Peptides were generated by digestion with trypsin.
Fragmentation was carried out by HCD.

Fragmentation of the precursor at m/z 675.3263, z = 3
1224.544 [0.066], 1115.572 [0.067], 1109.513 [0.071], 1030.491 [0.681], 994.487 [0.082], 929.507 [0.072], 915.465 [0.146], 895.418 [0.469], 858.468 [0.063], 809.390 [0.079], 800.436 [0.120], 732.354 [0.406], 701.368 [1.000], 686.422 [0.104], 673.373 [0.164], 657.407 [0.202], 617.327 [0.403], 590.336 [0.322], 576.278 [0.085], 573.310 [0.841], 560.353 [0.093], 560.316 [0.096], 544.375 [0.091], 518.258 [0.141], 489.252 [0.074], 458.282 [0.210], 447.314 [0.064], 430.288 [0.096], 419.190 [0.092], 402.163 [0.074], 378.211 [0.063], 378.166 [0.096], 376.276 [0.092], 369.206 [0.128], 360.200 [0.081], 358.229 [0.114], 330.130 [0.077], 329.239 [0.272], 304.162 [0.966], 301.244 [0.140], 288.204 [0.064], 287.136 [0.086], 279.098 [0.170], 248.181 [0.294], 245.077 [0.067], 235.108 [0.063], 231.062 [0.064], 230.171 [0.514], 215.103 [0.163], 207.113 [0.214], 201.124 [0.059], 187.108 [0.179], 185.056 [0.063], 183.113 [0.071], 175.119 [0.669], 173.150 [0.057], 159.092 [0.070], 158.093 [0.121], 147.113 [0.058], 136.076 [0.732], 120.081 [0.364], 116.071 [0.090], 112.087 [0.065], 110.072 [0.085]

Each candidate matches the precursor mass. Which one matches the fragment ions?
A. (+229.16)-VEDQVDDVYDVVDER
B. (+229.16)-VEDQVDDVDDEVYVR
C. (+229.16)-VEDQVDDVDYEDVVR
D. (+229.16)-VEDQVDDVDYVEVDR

A = (+229.16)-VEDQVDDVYDVVDER. b and y ions matched in the spectrum: 17 for A, 12 for B, 13 for C and 14 for D.

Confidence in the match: firm
Peak annotations: 701.368 b4, 304.162 y2, 573.310 b3, 136.076 Imm-Y, 1030.491 b7, 175.119 y1, 230.171 cleaved tag, 895.418 y7, 732.354 y6, 617.327 y5, 329.239 b1, 458.282 b2, 187.108 internal-VD-CO, 279.098 internal-YD, 673.373 a4, 215.103 internal-VD, 915.465 b6, 518.258 y4, 301.244 a1, 158.093 y1-NH3, 800.436 b5, 378.166 internal-DVY, 430.288 a2, 419.190 y3, 287.136 y2-NH3, 994.487 y8, 330.130 internal-VDD, 402.163 y3-NH3, 1109.513 y9, 245.077 internal-ED, 1224.544 y10, 112.087 Imm-R-NH3, 231.062 internal-DD